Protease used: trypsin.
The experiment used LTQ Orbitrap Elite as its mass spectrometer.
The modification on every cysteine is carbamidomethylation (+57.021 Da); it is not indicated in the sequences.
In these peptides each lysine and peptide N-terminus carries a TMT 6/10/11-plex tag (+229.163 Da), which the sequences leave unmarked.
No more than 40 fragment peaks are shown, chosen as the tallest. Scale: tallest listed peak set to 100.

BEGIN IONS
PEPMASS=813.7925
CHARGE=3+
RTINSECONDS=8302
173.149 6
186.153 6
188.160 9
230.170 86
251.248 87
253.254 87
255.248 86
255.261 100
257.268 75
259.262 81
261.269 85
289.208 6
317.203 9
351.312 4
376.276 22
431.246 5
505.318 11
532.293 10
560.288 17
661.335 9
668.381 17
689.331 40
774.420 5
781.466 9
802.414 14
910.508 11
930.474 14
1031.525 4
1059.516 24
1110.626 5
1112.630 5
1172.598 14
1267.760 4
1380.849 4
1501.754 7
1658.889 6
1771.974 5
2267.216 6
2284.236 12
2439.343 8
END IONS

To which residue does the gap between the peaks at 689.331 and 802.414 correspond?
The spacing of 113.083 matches leucine or isoleucine (L/I), whose residue mass is 113.084.

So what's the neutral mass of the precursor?
With 1.00728 as the proton mass, (m/z − 1.00728) × 3 = 2438.356 Da.

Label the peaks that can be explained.
376.276 = y1 +K; 505.318 = y2 +E; 668.381 = y3 +Y; 781.466 = y4 +L; 910.508 = y5 +E; 1267.760 = y6 +K; 1380.849 = y7 +I; 317.203 = b1 +S; 431.246 = b2 +N; 560.288 = b3 +E; 689.331 = b4 +E; 802.414 = b5 +I; 930.474 = b6 +Q; 1059.516 = b7 +E; 1172.598 = b8 +I; 1658.889 = b10 +KE; 1771.974 = b11 +L; 289.208 = a1; 532.293 = a3; 661.335 = a4; 774.420 = a5; 1031.525 = a7; 2439.343 = precursor; 230.170 = tag ion

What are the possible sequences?
SNEEIQEIKELYEK
Posterior probability: 99%

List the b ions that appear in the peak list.
b1, b2, b3, b4, b5, b6, b7, b8, b10 and b11.

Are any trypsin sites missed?
Cleavage was missed after K9, for a total of 1.

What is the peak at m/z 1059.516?
The ion b7 gives the peak at m/z 1059.516; it corresponds to the first 7 residues (SNEEIQE), charge 1+.